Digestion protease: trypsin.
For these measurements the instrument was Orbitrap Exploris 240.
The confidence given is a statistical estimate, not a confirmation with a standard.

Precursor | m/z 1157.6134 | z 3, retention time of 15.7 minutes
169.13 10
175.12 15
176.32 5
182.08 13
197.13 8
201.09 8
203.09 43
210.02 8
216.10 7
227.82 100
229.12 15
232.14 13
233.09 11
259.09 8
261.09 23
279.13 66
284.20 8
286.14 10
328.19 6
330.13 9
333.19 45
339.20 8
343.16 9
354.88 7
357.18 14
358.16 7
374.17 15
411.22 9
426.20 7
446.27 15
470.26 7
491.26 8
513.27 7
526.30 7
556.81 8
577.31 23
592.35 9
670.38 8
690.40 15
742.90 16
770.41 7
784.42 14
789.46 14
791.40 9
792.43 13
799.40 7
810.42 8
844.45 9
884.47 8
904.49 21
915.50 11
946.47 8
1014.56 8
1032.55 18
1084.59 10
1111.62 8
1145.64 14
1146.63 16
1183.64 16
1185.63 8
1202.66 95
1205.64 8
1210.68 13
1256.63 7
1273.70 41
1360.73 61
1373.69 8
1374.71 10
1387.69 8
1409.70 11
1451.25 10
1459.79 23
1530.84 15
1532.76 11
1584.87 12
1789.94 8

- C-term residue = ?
  It is arginine (R).

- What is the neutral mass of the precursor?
  The value is 3469.818 Da, the product of (m/z − 1.00728) and 3.

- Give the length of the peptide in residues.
  It has 32 residues.

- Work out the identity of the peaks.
  y1 +R (175.12), y2 +G (232.14), y3 +T (333.19), y4 +I (446.27), y5 +M (577.31), y6 +L (690.40), y7 +V (789.46), y8 +D (904.49), y9 +Q (1032.55), y10 +L (1145.64), y11 +G (1202.66), y12 +A (1273.70), y13 +S (1360.73), y14 +V (1459.79), y15 +A (1530.84), b2 +EM (261.09), b3 +L (374.17), b13^2 (742.90), b14^2 +V (792.43), y11-17 (1185.63), a2 (233.09), internal PV-28 (169.13), internal PV (197.13), internal EA (201.09), internal SAG (216.10), internal VE (229.12), internal EE (259.09), internal VVE (328.19), internal EEA (330.13), internal QDV (343.16), internal LQD (357.18), internal VEE (358.16), internal PVVD (411.22)

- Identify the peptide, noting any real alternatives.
  EMLPVVDKPAIQYVVEEAVSAGLQDVLMITGR (confidence 0.99)

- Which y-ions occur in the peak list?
  y1, y2, y3, y4, y5, y6, y7, y8, y9, y10, y11, y12, y13, y14 and y15.

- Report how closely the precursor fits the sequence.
  Calculation gives m/z 1157.6140, hence an error of -0.5 ppm.

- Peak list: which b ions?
  b2, b3, b13 and b14.